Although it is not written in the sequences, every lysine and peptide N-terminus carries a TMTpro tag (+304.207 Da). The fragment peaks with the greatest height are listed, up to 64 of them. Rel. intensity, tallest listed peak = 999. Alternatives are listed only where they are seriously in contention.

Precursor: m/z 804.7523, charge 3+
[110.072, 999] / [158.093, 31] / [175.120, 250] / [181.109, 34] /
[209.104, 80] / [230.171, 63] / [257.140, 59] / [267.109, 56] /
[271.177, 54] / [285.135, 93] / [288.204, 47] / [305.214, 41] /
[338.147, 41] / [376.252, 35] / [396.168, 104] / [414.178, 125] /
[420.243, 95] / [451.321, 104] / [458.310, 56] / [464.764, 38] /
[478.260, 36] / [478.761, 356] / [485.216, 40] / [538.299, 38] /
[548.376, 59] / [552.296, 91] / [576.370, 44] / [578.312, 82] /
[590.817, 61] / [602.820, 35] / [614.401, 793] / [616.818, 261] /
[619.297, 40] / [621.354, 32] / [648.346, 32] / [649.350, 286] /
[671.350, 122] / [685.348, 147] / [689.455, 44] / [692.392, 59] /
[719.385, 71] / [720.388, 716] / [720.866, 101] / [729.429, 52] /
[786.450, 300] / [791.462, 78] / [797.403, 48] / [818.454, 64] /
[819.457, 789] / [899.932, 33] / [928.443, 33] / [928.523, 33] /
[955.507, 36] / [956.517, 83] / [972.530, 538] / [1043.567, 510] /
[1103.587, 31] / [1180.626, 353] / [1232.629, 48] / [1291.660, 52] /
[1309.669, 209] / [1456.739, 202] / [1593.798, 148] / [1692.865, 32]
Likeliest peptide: DGTAAVHFEHAWGDGVAVLR
P(correct): 99%
Not ruled out: none close
Mods: only the fixed ones
Chemical formula: C102[13C]7H163N29[15N]2O31
Theoretical neutral mass: 2411.2307 Da
Precursor mass error: +1.8 ppm
Protein match: Carnitine O-palmitoyltransferase 2, mitochondrial (Cpt2, P52825)
Residues: 363-382
Taxon: Mus musculus
Order not shown by the fragments: G2-T3, A17-V18
Peaks accounted for:
  175.12 y1
  288.20 y2
  458.31 y4
  614.40 y6
  729.43 y7
  786.45 y8
  972.53 y9
  1043.57 y10
  1180.63 y11
  590.82 y11 2+
  1309.67 y12
  1456.74 y13
  1593.80 y14
  797.40 y14 2+
  1692.87 y15
  420.24 b1
  578.31 b3
  649.35 b4
  720.39 b5
  819.46 b6
  956.52 b7
  478.76 b7 2+
  1103.59 b8
  552.30 b8 2+
  1232.63 b9
  616.82 b9 2+
  685.35 b10 2+
  720.87 b11 2+
  899.93 b14 2+
  928.44 b15 2+
  158.09 y1-NH3
  271.18 y2-NH3
  955.51 y9-NH3
  478.26 y9-NH3 2+
  1291.66 y12-H2O
  621.35 a4
  692.39 a5
  791.46 a6
  928.52 a7
  181.11 int(HA-CO)
  209.10 int(HA)
  257.14 int(HF-CO)
  267.11 int(EH)
  285.14 int(HF)
  338.15 int(EHA)
  396.17 int(HFE-H2O)
  414.18 int(HFE)
  485.22 int(FEHA)
  110.07 immonium H
  305.21 whole tag

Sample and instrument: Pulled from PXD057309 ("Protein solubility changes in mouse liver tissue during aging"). Source organism: Mus musculus. Recorded for this sample: run type: fraction series; material: liver; fraction: 40. Protein cleavage by trypsin. The peptide ions were fragmented by HCD; the mass spectrometer was Orbitrap Exploris 480.